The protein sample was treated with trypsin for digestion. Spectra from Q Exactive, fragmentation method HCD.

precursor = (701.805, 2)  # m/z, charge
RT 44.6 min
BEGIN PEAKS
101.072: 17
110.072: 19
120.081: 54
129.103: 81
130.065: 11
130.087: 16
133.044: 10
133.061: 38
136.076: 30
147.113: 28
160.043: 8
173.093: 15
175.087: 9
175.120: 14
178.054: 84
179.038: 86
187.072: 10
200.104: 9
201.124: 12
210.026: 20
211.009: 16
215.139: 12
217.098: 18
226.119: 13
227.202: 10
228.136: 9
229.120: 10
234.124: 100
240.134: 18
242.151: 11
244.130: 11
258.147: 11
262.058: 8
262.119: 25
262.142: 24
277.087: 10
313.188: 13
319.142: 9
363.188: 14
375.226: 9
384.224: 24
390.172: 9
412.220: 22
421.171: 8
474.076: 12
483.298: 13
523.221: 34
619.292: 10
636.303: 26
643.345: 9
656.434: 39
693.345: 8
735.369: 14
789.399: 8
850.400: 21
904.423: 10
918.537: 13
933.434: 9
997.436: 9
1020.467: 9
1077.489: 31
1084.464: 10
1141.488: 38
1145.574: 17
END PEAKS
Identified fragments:
| m/z | ion |
|---|---|
| 234.124 | a2 |
| 129.103 | y1-H2O |
| 120.081 | imm(F) |
| 1141.488 | y10 |
| 523.221 | y4 |
| 1077.489 | y10-CH4SO |
| 147.113 | y1 |
| 636.303 | y5 |
| 262.119 | b2 |
| 262.142 | y2 |
| 850.400 | y7 |
| 130.087 | y1-NH3 |
| 735.369 | y6 |
| 363.188 | y3 |
| 244.130 | y2-H2O |
| 1084.464 | y9 |
| 133.044 | imm(C(cam)) |
| 319.142 | b3 |
| 1020.467 | y9-CH4SO |
| 933.434 | y8-CH4SO |
| 997.436 | y8 |
Best candidate: NFGSM(ox)DVLC(cam)TDK
Certainty: very strong, 99%
Modifications: oxidation on M5 and carbamidomethylation on C9; Molecular formula: C57H91N15O22S2; Explained intensity: 43%; Backbone bonds with an ion: 10 of 11; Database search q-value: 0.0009; Residues the ladder does not order: N1-F2